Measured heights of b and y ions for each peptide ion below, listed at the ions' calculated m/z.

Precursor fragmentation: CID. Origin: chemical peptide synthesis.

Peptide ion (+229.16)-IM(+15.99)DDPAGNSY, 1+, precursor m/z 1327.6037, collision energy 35
(490.290 0.01) "b2"
(605.317 0.24) "b3"
(608.267 0.07) "y6"
(720.344 1.00) "b4"
(723.294 0.03) "y7"
(888.433 0.09) "b6"
(945.455 0.06) "b7"
(985.357 0.03) "y9"
(1059.498 0.19) "b8"
(1146.530 0.15) "b9"

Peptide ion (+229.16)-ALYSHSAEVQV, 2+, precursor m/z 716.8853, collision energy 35
(246.145 0.03) "y2"
(345.213 0.03) "y3"
(401.226 0.02) "b5^2"
(414.291 0.02) "b2"
(444.742 0.06) "b6^2"
(480.261 0.06) "b7^2"
(545.293 0.96) "y5"
(577.355 0.03) "b3"
(594.317 0.58) "b9^2"
(632.325 0.01) "y6"
(658.346 1.00) "b10^2"
(664.387 0.04) "b4"
(769.384 0.02) "y7"
(801.446 0.09) "b5"
(856.416 0.01) "y8"
(888.478 0.06) "b6"
(959.515 0.06) "b7"
(1088.557 0.12) "b8"
(1187.626 0.22) "b9"

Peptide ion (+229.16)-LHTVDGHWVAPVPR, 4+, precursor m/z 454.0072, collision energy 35
(234.650 0.18) "y4^2"
(240.660 0.05) "b2^2"
(270.169 0.08) "y5^2"
(272.172 0.08) "y2"
(291.184 0.09) "b3^2"
(330.517 0.01) "b7^3"
(340.718 0.04) "b4^2"
(343.254 0.03) "b1"
(371.240 0.05) "y3"
(392.543 0.69) "b8^3"
(398.232 0.05) "b5^2"
(411.556 0.03) "y11^3"
(412.742 0.13) "y7^2"
(425.566 0.92) "b9^3"
(445.239 0.12) "y12^3"
(468.293 0.92) "y4"
(480.313 0.13) "b2"
(481.272 0.25) "y8^2"
(495.272 0.55) "b7^2"
(509.783 0.06) "y9^2"
(514.619 0.01) "b12^3"
(539.330 1.00) "y5"
(567.296 0.27) "y10^2"
(588.312 0.17) "b8^2"
(616.830 0.12) "y11^2"
(638.398 0.32) "y6"
(667.354 0.08) "y12^2"
(673.364 0.12) "b10^2"
(824.478 0.01) "y7"

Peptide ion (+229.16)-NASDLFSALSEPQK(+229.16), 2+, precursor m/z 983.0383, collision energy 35
(344.213 0.06) "b1"
(376.276 0.17) "y1"
(415.250 0.06) "b2"
(502.282 0.05) "b3"
(504.334 0.03) "y2"
(601.387 1.00) "y3"
(617.309 0.63) "b4"
(618.345 0.14) "y9^2"
(730.430 0.33) "y4"
(732.401 0.01) "y11^2"
(817.462 0.30) "y5"
(877.462 0.25) "b6"
(930.546 0.19) "y6"
(964.494 0.11) "b7"
(1001.583 0.11) "y7"
(1035.531 0.16) "b8"
(1088.615 0.24) "y8"
(1148.615 0.26) "b9"
(1235.683 0.26) "y9"
(1348.767 0.35) "y10"
(1364.690 0.36) "b11"
(1463.794 0.04) "y11"
(1550.826 0.05) "y12"
(1589.801 0.04) "b13"
(1621.864 0.04) "y13"

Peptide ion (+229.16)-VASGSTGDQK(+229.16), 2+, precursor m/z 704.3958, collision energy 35
(329.239 0.15) "b1"
(376.276 0.17) "y1"
(400.276 0.19) "b2"
(432.735 0.02) "y6^2"
(461.246 0.04) "y7^2"
(487.308 0.31) "b3"
(504.334 0.81) "y2"
(540.280 0.02) "y9^2"
(544.329 0.06) "b4"
(619.361 0.10) "y3"
(631.361 0.10) "b5"
(676.383 0.21) "y4"
(732.409 0.06) "b6"
(777.430 0.06) "y5"
(864.462 0.06) "y6"
(904.457 1.00) "b8"
(921.484 0.15) "y7"
(1008.516 0.21) "y8"
(1032.516 0.08) "b9"
(1079.553 0.29) "y9"

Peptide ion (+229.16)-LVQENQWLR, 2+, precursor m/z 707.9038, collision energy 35
(343.254 0.65) "b1"
(358.696 0.53) "y5^2"
(442.323 0.41) "b2"
(474.282 1.00) "y3"
(487.246 0.18) "y7^2"
(570.381 0.35) "b3"
(602.341 0.06) "y4"
(716.384 0.41) "y5"
(813.467 0.24) "b5"
(845.426 0.59) "y6"
(941.525 0.65) "b6"
(973.485 0.59) "y7"
(1072.553 0.76) "y8"
(1127.605 0.29) "b7"
(1240.689 0.35) "b8"

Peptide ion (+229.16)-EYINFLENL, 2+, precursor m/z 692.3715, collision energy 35
(246.145 0.24) "y2"
(359.213 0.05) "b1"
(375.187 0.16) "y3"
(488.271 0.19) "y4"
(522.276 0.05) "b2"
(635.340 0.47) "y5"
(749.383 0.50) "y6"
(862.467 0.02) "y7"
(896.472 1.00) "b5"
(1009.556 0.84) "b6"
(1138.598 0.92) "b7"
(1252.641 0.05) "b8"

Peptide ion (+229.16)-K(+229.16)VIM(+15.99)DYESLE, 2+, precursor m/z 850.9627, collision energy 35
(348.177 0.01) "y3"
(477.219 0.01) "y4"
(531.325 0.47) "b5^2"
(587.428 0.08) "b1"
(612.857 0.17) "b6^2"
(640.282 0.04) "y5"
(677.378 0.80) "b7^2"
(686.497 0.08) "b2"
(720.894 1.00) "b8^2"
(755.309 0.02) "y6"
(777.436 0.57) "b9^2"
(799.581 0.10) "b3"
(946.616 0.04) "b4"
(1061.643 0.09) "b5"
(1224.706 0.04) "b6"
(1353.749 0.05) "b7"
(1440.781 0.02) "b8"